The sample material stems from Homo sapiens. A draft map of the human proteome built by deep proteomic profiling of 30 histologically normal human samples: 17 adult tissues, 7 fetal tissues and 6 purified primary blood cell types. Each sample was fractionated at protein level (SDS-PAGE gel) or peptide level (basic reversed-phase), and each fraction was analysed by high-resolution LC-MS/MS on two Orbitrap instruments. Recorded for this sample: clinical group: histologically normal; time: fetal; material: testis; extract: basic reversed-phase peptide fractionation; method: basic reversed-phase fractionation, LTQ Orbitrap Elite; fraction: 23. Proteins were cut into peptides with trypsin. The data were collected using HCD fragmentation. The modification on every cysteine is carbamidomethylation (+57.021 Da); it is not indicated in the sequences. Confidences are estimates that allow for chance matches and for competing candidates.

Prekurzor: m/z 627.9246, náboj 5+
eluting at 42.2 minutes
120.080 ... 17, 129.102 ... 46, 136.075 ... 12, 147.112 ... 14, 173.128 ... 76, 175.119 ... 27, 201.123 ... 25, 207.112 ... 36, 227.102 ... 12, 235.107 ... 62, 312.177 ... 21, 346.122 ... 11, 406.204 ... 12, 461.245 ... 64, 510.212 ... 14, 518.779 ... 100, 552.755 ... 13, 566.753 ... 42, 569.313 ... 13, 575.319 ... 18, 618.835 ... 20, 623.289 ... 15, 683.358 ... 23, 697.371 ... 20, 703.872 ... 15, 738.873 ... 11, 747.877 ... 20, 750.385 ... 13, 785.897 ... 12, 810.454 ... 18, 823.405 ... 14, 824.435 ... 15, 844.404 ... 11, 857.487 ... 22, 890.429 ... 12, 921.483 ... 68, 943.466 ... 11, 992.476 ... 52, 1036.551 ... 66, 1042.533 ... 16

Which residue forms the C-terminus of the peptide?
R, arginine.

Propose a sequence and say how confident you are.
SLEDKAAEVVKNTNAAEESLPEIQKEHR (0.99)

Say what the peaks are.
a2 (173.128) | y1 (175.119) | b2 (201.123) | int. PE (227.102) | y2 (312.177) | int. EES (346.122) | y7-H2O++ (461.245) | y8++ (518.779) | y4 (569.313) | y9++ (575.319) | y10++ (618.835) | y11++ (683.358) | y5 (697.371) | y12-H2O++ (738.873) | y12++ (747.877) | b14++ (750.385) | b15++ (785.897) | y6 (810.454) | b8 (844.404) | y7-H2O (921.483) | b9 (943.466) | y8 (1036.551) | b10 (1042.533)

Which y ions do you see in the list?
y1, y2, y4, y5, y6, y8, y9, y10, y11 and y12.

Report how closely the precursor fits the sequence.
Against the calculated m/z of 627.9242, the error is +0.7 ppm.

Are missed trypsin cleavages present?
The sequence shows 3: after K5, K11 and K25.